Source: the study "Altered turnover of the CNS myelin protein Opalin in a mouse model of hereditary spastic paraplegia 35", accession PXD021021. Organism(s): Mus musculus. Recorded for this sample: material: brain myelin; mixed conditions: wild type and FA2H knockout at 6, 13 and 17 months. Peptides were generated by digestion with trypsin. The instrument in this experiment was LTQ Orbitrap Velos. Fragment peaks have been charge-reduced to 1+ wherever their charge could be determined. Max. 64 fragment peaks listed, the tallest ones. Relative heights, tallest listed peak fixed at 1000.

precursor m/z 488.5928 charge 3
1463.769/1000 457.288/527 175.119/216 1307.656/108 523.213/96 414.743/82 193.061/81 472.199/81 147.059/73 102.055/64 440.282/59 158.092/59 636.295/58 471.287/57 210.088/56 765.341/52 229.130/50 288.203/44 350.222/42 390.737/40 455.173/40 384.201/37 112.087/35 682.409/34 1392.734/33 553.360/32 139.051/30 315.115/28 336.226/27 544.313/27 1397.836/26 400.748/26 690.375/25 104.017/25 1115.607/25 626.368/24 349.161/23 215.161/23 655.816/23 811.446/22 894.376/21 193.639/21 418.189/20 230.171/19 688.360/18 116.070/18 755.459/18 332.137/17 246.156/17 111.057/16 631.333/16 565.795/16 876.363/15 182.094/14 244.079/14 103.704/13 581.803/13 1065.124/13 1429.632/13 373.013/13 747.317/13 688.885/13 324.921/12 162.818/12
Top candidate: (tmt)-RALEELC(pam)C(pam)R
Est. probability: 99%
PTMs: a TMT 6/10/11-plex tag on the N-terminus, propionamide on C7 and propionamide on C8
Molecular formula: C57[13C]4H107N18[15N]O18S2
Mass error: -1.5 ppm
Bond coverage: 7 of 8
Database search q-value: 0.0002
From protein: P2X purinoceptor 7 (P2rx7, Q9Z1M0)
Location: 492-500
Organism: Mus musculus
Assigned peaks: 1463.769 [p], 175.119 [y1], 523.213 [y3], 414.743 [b5(2+)], 102.055 [imm E], 440.282 [b2-NH3], 158.092 [y1-NH3], 636.295 [y4], 471.287 [b6(2+)], 765.341 [y5], 350.222 [b4(2+)], 112.087 [imm R-NH3], 682.409 [b4-NH3], 553.360 [b3-NH3], 1115.607 [b7], 349.161 [y2], 811.446 [b5-NH3], 894.376 [y6], 193.639 [b1(2+)], 230.171 [whole tag], 332.137 [y2-NH3], 876.363 [y6-H2O]